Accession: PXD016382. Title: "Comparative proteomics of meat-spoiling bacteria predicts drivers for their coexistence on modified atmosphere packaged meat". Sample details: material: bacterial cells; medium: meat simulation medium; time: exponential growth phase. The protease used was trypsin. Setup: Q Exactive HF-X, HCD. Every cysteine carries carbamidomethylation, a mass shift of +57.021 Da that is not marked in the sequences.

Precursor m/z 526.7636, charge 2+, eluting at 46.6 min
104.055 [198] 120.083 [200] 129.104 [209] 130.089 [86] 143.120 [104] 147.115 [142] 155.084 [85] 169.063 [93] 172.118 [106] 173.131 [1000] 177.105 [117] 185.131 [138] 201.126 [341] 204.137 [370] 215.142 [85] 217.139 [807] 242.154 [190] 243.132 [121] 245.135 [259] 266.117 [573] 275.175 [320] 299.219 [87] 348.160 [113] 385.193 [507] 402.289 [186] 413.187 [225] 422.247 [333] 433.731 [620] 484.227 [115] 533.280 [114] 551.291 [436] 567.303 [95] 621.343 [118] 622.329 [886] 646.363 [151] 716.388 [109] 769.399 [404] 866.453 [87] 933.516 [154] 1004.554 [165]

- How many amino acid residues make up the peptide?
  Residues: 10.

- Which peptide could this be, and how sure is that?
  EGPFAEFAGK
Reliability: 99%
Runners-up: -

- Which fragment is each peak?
  y_6 622.33, int PF-28 217.14, y_8^2 433.73, b_3-18 266.12, y_5 551.29, y_7 769.40, y_2 204.14, y_4 422.25, y_3 275.18, int PF 245.14, b_4-18 413.19, y_1-18 129.10, Imm-F 120.08, y_1 147.12, b_5-18 484.23, y_5-18 533.28, int FAE 348.16, b_2-18 169.06, y_8 866.45, y_1-17 130.09, int GP 155.08

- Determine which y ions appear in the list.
  y1, y2, y3, y4, y5, y6, y7 and y8.